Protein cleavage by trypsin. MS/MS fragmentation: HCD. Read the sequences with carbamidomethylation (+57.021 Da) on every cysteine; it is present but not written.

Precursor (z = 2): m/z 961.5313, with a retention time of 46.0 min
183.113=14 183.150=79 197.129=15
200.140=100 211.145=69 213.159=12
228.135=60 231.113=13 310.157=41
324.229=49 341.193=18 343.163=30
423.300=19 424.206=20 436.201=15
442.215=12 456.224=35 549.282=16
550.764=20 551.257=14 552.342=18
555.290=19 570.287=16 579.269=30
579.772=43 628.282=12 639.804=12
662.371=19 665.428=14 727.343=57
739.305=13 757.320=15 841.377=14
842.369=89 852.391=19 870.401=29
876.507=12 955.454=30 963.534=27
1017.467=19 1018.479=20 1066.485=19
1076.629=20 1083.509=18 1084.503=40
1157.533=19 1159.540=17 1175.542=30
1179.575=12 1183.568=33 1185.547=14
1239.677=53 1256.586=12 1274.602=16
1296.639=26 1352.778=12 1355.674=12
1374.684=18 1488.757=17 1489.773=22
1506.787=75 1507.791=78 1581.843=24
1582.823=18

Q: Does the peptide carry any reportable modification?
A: No modifications to list.

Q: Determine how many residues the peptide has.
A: The peptide has 17 residues.

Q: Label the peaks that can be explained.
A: {"a2": 200.140, "b2": 228.135, "y11": 1239.677, "IND internal": 343.163, "y9": 963.534, "y14": 1581.843, "y10": 1076.629, "y6": 662.371, "b5": 570.287, "y5": 549.282, "y4": 436.201, "y12": 1352.778, "y8": 876.507}

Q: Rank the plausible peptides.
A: NIINDIYLSTILIDSSK [99%]

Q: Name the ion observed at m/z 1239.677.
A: m/z 1239.677 is y11: the last 11 residues (YLSTILIDSSK), charge 1+.

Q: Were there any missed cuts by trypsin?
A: Zero.

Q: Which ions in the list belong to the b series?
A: b2 and b5.